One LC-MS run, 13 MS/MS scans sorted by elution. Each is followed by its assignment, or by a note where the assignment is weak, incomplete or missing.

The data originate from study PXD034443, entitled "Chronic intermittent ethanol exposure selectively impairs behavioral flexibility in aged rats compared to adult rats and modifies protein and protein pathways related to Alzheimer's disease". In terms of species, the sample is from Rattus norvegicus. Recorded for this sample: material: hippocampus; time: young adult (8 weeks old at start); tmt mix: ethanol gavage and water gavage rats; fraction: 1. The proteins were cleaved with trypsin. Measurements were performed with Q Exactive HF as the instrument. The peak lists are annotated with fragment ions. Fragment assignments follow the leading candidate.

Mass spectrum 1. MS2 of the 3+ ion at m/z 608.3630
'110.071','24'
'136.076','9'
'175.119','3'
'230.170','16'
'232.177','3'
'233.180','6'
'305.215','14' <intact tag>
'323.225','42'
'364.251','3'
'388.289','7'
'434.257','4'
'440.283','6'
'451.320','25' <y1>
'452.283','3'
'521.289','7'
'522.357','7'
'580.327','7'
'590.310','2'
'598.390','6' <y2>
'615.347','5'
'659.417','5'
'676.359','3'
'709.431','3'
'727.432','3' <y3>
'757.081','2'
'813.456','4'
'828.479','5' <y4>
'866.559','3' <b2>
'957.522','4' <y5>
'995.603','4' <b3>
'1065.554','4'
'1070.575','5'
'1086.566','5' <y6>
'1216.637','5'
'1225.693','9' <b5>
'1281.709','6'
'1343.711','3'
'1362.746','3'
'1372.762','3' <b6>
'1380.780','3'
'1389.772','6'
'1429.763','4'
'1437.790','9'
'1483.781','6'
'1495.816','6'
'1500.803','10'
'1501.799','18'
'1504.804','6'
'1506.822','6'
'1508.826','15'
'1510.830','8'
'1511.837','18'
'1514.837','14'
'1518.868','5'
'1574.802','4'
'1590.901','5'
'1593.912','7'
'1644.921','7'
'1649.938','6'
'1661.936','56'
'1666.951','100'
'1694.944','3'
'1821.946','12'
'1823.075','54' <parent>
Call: [TMTpro]-K[TMTpro]EETEFK[TMTpro]
Estimated probability: 90%

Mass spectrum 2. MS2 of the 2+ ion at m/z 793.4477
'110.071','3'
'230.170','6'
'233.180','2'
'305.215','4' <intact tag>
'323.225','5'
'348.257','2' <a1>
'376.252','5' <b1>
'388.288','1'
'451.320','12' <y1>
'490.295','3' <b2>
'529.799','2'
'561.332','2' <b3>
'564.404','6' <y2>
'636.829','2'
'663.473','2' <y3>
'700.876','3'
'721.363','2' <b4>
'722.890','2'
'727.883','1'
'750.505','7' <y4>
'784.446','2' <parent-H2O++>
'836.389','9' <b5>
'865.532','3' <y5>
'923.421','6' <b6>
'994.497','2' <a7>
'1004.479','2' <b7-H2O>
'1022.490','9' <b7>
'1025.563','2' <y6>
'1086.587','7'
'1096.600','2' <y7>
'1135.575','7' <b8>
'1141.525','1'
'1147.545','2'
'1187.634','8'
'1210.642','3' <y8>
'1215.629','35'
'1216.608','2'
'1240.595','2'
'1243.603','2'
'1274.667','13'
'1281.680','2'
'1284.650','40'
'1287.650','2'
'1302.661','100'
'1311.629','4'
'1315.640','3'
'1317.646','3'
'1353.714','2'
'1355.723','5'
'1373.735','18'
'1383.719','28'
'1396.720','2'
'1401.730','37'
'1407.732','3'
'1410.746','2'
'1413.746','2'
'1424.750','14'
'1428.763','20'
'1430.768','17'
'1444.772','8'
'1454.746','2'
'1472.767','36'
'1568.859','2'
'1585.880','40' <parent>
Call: [TMTpro]-ANAC[Carbamidomethyl]N[Deamidated]SVIK[TMTpro]
Estimated probability: 90%

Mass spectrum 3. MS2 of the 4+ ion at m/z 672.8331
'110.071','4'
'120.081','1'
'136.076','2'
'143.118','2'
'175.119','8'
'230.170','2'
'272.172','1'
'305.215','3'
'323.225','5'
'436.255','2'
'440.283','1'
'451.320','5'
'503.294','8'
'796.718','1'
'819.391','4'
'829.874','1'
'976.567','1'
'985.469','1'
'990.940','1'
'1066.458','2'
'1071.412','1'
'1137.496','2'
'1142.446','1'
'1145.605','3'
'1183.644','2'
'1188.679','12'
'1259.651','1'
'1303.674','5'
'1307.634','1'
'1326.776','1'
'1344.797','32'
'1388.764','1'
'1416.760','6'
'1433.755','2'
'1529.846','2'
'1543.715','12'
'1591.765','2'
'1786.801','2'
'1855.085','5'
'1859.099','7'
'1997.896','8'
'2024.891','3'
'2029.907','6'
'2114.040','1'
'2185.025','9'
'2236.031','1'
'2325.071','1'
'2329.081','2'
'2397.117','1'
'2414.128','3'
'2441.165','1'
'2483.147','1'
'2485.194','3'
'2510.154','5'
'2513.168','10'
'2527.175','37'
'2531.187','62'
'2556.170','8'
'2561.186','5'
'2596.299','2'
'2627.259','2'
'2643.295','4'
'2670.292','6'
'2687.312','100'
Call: no reliable match

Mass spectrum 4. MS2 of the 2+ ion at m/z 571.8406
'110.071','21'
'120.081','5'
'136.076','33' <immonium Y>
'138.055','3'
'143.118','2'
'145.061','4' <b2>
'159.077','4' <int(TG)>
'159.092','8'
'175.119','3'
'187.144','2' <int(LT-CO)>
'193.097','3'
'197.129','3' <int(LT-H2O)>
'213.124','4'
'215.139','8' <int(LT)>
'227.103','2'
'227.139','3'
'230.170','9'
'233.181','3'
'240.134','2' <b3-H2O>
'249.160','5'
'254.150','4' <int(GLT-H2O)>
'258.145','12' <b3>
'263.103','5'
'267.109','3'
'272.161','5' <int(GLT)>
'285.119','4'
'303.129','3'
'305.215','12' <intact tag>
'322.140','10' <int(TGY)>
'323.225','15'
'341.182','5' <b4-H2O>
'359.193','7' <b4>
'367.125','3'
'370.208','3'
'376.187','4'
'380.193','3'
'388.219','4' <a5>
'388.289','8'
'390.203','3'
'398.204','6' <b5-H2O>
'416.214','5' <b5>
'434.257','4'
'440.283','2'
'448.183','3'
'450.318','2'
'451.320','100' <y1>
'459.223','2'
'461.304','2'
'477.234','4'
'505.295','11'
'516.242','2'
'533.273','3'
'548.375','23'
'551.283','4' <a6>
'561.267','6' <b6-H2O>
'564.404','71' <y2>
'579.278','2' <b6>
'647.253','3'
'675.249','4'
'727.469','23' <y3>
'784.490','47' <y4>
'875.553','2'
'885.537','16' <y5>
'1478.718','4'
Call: SGLTGYIK[TMTpro]
Estimated probability: 99%

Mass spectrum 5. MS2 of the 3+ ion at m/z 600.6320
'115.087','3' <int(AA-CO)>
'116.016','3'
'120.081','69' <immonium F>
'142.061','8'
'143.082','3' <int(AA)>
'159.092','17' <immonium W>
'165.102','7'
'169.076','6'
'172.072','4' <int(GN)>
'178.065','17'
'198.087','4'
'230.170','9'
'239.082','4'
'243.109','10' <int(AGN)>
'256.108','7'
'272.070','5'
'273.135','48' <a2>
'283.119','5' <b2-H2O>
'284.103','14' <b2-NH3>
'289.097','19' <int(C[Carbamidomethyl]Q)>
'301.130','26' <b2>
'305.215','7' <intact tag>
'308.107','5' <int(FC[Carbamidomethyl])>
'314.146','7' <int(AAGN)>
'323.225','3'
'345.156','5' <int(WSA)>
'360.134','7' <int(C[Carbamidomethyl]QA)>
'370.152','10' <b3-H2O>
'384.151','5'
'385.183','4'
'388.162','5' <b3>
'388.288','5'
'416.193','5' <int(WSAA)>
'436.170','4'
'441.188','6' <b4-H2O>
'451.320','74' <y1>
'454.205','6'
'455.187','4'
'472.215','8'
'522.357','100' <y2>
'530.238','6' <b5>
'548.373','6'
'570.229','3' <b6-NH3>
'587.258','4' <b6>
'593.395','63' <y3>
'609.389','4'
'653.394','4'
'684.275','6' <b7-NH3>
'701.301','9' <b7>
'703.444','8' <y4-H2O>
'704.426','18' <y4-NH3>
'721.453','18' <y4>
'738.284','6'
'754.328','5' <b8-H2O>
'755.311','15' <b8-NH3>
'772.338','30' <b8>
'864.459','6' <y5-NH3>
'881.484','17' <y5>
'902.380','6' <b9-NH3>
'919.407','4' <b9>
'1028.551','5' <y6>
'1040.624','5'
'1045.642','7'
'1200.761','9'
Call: NWSAAGNAFC[Carbamidomethyl]QAAK[TMTpro]
Estimated probability: 99%

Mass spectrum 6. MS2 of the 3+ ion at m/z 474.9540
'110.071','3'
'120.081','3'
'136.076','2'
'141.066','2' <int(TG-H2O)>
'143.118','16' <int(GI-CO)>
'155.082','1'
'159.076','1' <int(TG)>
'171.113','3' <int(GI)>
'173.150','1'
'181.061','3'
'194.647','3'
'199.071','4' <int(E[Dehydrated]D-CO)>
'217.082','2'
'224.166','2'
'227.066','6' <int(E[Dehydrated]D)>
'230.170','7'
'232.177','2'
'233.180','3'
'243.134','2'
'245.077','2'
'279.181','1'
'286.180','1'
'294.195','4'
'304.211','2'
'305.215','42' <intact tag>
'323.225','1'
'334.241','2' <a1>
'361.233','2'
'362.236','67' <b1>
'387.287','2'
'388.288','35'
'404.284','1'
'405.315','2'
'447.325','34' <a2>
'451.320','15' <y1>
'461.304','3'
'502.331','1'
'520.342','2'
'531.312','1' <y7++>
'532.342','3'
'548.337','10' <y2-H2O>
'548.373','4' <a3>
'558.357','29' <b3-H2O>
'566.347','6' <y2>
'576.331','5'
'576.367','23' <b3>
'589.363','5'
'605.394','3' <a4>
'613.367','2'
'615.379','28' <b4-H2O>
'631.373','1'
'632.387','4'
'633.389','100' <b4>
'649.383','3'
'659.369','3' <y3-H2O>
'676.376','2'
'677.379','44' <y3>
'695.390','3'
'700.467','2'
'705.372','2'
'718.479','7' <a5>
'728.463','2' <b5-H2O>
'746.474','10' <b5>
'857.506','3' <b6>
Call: [TMTpro]-GITGIE[Dehydrated]DK[TMTpro]
Estimated probability: 85%

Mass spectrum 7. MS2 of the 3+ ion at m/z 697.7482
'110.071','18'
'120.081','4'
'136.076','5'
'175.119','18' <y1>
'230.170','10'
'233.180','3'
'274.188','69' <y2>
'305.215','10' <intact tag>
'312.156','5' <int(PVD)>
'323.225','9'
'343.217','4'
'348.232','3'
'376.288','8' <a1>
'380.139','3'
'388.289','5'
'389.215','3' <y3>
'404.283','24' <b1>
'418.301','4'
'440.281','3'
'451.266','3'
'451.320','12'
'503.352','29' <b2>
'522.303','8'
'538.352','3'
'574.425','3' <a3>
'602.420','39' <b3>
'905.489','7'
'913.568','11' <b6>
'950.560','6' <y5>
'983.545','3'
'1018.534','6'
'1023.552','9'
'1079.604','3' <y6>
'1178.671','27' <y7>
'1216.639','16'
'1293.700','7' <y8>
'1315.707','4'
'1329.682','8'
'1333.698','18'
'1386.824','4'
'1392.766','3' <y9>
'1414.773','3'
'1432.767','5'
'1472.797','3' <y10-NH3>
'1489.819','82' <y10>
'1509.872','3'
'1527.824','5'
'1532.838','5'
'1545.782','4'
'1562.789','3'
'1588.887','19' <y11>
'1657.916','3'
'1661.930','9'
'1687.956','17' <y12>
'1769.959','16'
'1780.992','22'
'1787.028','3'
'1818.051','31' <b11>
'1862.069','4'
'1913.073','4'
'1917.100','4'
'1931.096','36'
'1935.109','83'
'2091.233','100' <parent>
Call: [TMTpro]-VVVPVDVEK[TMTpro]EDVR
Estimated probability: 99%

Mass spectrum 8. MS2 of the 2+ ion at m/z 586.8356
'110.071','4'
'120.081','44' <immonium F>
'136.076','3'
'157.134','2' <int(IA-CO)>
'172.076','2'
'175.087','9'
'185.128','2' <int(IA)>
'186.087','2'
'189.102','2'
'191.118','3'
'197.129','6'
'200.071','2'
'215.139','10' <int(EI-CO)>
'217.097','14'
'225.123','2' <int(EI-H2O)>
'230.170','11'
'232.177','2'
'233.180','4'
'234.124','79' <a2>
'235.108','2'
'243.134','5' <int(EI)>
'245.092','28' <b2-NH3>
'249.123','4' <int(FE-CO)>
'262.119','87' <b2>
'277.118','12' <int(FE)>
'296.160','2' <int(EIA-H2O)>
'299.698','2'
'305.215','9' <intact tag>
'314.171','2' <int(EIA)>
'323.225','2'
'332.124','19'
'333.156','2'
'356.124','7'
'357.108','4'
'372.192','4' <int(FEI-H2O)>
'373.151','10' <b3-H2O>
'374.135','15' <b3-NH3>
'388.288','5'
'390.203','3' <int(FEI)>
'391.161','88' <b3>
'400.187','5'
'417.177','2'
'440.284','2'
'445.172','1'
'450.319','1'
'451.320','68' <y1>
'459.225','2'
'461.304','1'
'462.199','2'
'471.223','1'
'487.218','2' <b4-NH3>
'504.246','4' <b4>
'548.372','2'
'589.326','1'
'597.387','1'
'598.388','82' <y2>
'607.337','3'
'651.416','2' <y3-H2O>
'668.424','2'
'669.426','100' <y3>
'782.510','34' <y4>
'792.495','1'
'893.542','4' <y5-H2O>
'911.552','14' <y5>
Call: NFEIAFK[TMTpro]
Estimated probability: 98%

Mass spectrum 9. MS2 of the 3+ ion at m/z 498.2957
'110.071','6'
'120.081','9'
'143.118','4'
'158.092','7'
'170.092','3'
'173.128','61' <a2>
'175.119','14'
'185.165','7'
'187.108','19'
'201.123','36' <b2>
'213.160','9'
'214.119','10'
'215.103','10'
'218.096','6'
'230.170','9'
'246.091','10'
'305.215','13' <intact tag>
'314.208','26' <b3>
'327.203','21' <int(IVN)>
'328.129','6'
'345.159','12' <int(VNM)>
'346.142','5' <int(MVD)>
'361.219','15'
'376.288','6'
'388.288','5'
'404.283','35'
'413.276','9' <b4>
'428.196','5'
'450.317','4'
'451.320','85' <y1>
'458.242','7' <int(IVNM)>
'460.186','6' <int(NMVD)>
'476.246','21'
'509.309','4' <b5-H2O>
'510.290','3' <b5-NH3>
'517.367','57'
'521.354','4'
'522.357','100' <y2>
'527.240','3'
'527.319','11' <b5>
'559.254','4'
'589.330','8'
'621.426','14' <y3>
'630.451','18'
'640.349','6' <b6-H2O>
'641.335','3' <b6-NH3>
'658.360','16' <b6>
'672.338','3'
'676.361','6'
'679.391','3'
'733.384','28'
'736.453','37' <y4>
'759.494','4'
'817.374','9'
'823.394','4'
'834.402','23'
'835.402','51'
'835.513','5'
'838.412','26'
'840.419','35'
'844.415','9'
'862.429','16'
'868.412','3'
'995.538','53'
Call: TVIVNMVDVAK[TMTpro]
Estimated probability: 99%

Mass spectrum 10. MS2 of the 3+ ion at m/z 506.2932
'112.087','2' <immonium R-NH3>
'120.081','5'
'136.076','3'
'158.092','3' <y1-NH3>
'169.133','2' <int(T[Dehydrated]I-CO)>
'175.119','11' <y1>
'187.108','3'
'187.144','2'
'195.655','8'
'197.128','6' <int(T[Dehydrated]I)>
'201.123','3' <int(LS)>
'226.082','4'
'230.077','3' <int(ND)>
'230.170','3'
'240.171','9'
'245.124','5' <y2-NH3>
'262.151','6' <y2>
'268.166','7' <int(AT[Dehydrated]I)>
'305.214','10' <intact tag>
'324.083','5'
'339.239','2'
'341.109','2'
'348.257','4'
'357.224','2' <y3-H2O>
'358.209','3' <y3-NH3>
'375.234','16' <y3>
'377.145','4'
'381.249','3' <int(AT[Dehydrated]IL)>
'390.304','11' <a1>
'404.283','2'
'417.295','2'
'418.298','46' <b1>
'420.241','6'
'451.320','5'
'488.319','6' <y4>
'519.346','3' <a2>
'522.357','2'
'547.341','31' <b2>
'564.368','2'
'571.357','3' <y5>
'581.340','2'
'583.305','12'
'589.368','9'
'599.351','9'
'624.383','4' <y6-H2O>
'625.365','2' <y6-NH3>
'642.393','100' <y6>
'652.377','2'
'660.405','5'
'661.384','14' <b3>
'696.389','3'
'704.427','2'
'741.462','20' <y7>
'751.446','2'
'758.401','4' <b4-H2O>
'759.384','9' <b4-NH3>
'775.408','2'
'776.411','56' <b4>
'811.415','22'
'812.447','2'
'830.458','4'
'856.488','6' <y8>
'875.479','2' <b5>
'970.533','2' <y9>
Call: [TMTpro]-IENDVAT[Dehydrated]ILSR
Estimated probability: 70%

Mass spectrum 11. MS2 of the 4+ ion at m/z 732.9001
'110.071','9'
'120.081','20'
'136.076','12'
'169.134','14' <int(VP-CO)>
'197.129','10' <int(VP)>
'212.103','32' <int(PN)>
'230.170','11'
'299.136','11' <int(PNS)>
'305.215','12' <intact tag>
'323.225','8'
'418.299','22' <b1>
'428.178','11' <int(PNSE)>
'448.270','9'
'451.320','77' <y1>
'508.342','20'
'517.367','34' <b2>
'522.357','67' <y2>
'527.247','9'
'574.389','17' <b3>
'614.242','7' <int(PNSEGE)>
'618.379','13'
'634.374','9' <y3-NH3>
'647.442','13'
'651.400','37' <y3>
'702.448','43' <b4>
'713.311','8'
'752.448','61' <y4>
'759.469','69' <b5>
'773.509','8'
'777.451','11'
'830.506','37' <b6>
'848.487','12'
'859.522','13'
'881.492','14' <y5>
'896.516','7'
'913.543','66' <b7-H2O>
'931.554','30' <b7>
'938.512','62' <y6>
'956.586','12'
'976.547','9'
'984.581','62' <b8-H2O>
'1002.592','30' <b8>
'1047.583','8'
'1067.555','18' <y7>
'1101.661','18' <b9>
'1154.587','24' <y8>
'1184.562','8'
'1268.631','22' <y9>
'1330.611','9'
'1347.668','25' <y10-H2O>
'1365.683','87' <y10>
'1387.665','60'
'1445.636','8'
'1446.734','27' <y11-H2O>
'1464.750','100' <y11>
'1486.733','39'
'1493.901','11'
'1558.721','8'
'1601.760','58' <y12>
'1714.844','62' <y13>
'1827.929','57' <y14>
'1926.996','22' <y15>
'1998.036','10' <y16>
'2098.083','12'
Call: [TMTpro]-LVGQGATAVLLDVPNSEGETEAK[TMTpro] with a sodium ion in place of a proton (+21.982 Da); the site is not settled
Estimated probability: 90%

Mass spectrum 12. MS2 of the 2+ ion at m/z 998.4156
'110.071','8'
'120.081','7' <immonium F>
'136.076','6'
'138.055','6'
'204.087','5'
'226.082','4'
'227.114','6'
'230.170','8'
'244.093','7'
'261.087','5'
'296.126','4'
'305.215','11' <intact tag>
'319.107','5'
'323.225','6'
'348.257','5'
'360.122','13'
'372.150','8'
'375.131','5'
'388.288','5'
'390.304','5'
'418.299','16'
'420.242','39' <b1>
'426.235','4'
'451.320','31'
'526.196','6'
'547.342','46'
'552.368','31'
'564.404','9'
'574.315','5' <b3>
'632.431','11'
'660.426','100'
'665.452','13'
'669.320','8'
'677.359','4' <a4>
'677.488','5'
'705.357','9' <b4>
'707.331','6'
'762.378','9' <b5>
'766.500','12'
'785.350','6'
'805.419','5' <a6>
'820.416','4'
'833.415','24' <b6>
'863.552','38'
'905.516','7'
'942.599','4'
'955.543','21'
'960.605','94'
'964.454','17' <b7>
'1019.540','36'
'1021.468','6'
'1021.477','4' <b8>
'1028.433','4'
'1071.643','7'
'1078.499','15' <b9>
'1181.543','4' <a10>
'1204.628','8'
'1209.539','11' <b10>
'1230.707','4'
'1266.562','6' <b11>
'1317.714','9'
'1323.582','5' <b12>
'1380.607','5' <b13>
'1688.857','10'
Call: [TMTpro]-DPGMGAMGGMGGGMGGGM[Oxidation]F picked at isotope +1
Estimated probability: 50%
Competing matches: [TMTpro]-DPGMGAMGGMGGGM[Oxidation]GGGMF picked at isotope +1 45%

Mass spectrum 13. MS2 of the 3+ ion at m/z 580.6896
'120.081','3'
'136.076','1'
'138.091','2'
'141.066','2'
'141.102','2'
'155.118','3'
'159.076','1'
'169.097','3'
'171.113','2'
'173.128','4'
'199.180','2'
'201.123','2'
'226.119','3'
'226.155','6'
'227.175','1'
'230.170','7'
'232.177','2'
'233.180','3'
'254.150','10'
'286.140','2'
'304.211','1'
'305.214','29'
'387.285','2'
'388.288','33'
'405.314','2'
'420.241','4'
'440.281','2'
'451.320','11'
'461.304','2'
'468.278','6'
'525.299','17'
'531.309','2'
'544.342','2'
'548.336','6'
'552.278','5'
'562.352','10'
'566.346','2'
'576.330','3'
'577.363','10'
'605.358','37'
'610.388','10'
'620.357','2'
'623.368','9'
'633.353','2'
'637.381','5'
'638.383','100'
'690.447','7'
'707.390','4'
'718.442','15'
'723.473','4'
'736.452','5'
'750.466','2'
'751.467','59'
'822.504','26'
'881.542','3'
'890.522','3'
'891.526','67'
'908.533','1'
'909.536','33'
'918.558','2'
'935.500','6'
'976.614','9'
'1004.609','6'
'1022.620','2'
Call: unknown